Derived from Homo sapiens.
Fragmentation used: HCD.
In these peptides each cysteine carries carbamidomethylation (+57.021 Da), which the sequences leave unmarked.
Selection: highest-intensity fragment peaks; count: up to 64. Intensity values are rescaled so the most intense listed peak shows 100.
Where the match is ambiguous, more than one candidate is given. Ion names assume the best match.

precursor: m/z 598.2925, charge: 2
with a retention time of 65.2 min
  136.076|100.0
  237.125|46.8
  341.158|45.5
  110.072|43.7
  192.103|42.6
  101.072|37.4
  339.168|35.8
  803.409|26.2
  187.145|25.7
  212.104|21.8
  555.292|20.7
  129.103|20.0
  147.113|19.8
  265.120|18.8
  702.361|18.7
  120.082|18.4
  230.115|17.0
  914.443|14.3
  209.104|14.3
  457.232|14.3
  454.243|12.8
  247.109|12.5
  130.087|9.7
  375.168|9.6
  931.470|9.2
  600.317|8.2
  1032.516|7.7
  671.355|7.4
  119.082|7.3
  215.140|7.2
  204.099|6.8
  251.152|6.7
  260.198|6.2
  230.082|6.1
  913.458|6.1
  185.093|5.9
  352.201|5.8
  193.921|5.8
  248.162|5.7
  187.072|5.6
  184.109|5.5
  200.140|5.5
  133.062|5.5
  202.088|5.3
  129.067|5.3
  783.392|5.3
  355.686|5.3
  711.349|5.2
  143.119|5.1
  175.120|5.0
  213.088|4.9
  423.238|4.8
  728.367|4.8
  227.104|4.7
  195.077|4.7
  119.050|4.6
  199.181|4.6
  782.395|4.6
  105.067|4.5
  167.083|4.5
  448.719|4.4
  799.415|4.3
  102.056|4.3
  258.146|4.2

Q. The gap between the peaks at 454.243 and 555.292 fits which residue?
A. The residue mass of threonine (T) is 101.048, which matches the gap of 101.049.

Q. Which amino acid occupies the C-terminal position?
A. Asparagine, written N.

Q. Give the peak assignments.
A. imm(Q) at 101.072; imm(H) at 110.072; imm(F) at 120.082; y1 at 133.062; imm(Y) at 136.076; y2-NH3 at 187.072; TL-CO internal at 187.145; y2 at 204.099; HA internal at 209.104; TQ-H2O internal at 212.104; TL internal at 215.140; TQ internal at 230.115; a2 at 237.125; b2-H2O at 247.109; LH internal at 251.152; b2 at 265.120; y3 at 341.158; TLH internal at 352.201; b3-H2O at 375.168; TLHA internal at 423.238; y4 at 454.243; y8-H2O^2+ at 457.232; y5 at 555.292; y6 at 702.361; y7 at 803.409; y8-H2O at 913.458; y8-NH3 at 914.443; y8 at 931.470; y9 at 1032.516

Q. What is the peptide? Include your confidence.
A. YTQTFTLHAN
Estimated confidence: 0.99